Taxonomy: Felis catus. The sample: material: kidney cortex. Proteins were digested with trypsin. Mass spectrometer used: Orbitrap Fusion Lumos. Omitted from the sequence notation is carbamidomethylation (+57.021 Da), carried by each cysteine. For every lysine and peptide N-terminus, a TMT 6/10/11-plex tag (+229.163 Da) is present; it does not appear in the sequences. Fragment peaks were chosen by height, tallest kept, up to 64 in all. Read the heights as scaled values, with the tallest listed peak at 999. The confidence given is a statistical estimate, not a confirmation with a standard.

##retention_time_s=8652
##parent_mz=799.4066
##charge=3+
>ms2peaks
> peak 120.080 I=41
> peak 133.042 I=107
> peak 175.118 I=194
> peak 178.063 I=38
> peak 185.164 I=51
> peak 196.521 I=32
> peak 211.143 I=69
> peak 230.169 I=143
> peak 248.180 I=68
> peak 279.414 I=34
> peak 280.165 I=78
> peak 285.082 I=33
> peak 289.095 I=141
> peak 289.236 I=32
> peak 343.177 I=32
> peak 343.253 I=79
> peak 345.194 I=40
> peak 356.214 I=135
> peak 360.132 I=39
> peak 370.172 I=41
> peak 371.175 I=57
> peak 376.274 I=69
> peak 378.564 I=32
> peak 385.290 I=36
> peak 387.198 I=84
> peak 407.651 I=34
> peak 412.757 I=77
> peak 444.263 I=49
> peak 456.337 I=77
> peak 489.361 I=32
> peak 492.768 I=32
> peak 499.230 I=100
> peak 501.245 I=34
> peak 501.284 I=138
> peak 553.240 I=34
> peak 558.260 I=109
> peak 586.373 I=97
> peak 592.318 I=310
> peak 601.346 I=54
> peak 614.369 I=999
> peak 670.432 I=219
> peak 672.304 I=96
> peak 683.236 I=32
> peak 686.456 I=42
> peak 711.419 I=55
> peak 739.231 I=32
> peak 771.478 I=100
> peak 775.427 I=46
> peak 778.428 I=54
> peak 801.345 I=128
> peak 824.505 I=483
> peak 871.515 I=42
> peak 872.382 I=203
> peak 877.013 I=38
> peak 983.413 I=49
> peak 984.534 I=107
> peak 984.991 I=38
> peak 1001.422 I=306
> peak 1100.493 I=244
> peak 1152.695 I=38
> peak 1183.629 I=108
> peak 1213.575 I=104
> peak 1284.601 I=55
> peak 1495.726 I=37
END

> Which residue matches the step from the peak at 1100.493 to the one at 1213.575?
The residue mass of leucine or isoleucine (L/I) is 113.084, which matches the gap of 113.082.

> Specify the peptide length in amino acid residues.
It contains 20 residues.

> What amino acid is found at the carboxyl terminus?
Arginine, symbol R.

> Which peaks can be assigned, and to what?
175.118: y1 +R
387.198: y3 +PD
501.245: y4 +N
558.260: y5 +G
672.304: y6 +N
801.345: y7 +E
872.382: y8 +A
1001.422: y9 +E
1100.493: y10 +V
1213.575: y11 +L
1284.601: y12 +A
345.194: b1 +D
444.263: b2 +V
501.284: b3 +G
614.369: b4 +L
711.419: b5 +P
824.505: b6 +L
984.534: b7 +C
1183.629: b9 +QA
370.172: y3-NH3
983.413: y9-H2O
586.373: a4
211.143: LP internal
289.095: CQ internal
360.132: CQA internal
371.175: PLC internal
499.230: PLCQ internal
133.042: Imm-C(cam)
230.169: tag ion

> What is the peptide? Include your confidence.
DVGLPLCQALVEAENGNPDR, 0.99

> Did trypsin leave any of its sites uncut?
Zero.

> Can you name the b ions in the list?
b1, b2, b3, b4, b5, b6, b7 and b9.

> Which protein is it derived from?
Tetratricopeptide repeat protein 38 (TTC38, A0ABI8A2Z4), residues 348 to 367.

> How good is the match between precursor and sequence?
Calculated m/z: 799.4074; error: -1.0 ppm.